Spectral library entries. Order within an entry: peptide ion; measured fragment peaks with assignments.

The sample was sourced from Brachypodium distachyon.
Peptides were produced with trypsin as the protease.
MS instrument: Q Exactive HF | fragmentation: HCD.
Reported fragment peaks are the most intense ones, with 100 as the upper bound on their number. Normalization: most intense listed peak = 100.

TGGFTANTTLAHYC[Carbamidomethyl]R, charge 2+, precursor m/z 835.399
> 110.071, 2 immonium H
> 120.081, 8 immonium F
> 129.102, 10
> 130.086, 2
> 136.074, 1 immonium Y
> 147.112, 4
> 158.092, 2 y1-NH3
> 159.076, 2 b2
> 175.119, 18 y1
> 177.101, 2
> 178.061, 2
> 201.086, 4
> 213.159, 2
> 215.382, 10
> 215.408, 6
> 216.098, 8 b3
> 226.154, 3
> 244.165, 13
> 287.134, 2
> 288.201, 2
> 296.160, 2
> 301.128, 2
> 302.644, 7
> 314.170, 3
> 335.175, 2
> 338.181, 2
> 342.204, 2
> 364.152, 2
> 364.997, 1
> 417.247, 3
> 454.776, 1
> 464.216, 2 b5
> 465.740, 5
> 490.300, 2
> 494.293, 2
> 495.295, 2
> 498.214, 3 y3
> 511.319, 2
> 577.303, 3
> 593.264, 2
> 624.331, 2
> 635.270, 3 y4
> 643.337, 4
> 706.302, 3 y5
> 707.317, 3
> 708.303, 2
> 723.341, 1
> 772.379, 2
> 774.374, 2
> 818.375, 5
> 820.382, 3
> 827.391, 2
> 827.899, 9
> 828.389, 6
> 837.392, 100
> 920.435, 2 y7
> 921.432, 3
> 1021.475, 2 y8
> 1022.469, 2
> 1135.512, 3 y9
> 1136.508, 4 y9 isotope
> 1191.541, 1
> 1206.572, 2 y10
> 1207.541, 4
> 1256.544, 2
> 1308.610, 3
> 1498.639, 3
> 1499.675, 2
Confidence in the match: probable, 90%

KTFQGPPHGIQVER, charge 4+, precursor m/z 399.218
> 110.072, 28 immonium H
> 112.088, 4 immonium R-NH3
> 115.087, 8
> 116.071, 5
> 120.081, 46 immonium F
> 127.087, 21
> 129.066, 7
> 129.102, 85
> 129.113, 4 immonium R
> 130.086, 43
> 136.076, 19
> 143.118, 5
> 147.113, 60
> 155.081, 15
> 157.134, 6
> 158.093, 6 y1-NH3
> 165.102, 4
> 166.061, 9
> 171.114, 4
> 171.149, 96
> 175.119, 46 y1
> 183.113, 6
> 185.165, 14
> 195.088, 5
> 195.112, 4
> 199.144, 39
> 199.180, 5
> 201.124, 6
> 207.123, 4
> 212.140, 10 b2-H2O
> 213.160, 6
> 214.951, 8
> 214.973, 12
> 214.994, 4
> 215.943, 6
> 221.128, 9
> 230.149, 8 b2
> 231.149, 6
> 234.145, 4
> 235.119, 14
> 244.166, 3
> 249.123, 4
> 253.141, 5 b4++
> 260.197, 12
> 266.114, 4
> 269.128, 4
> 269.160, 4
> 286.151, 7 y2-H2O
> 287.133, 4 y2-NH3
> 302.653, 8
> 304.161, 27 y2
> 313.186, 6
> 315.182, 5
> 327.211, 4
> 331.198, 55
> 333.191, 6
> 359.209, 4 b3-H2O
> 377.219, 13 b3
> 389.192, 6 int GPPH
> 391.765, 7
> 392.257, 4
> 394.245, 36
> 402.236, 13
> 403.230, 31 y3
> 411.218, 8 y7-NH3++
> 416.210, 10
> 419.730, 11 y7++
> 422.716, 5
> 424.722, 10
> 440.297, 13
> 459.252, 4 y8-H2O++
> 467.232, 7 b9-NH3++
> 475.746, 7 b9++
> 489.268, 38
> 497.312, 8
> 508.272, 5 y9-NH3++
> 513.351, 6
> 514.263, 11 y4-NH3
> 516.257, 4
> 516.780, 6 y9++
> 523.336, 20
> 531.292, 6 y4
> 532.288, 6 b10++
> 541.346, 45
> 545.276, 10 b5-NH3
> 562.297, 5 b5
> 573.335, 4
> 584.345, 7
> 586.323, 9
> 602.350, 100
> 610.400, 6
> 613.336, 4
> 626.435, 36
> 654.430, 42
> 672.440, 7
> 684.369, 13 y6-NH3
> 701.402, 37 y6
> 821.428, 4 y7-NH3
> 838.447, 9 y7
> 935.508, 18 y8
Confidence in the match: secure, 99%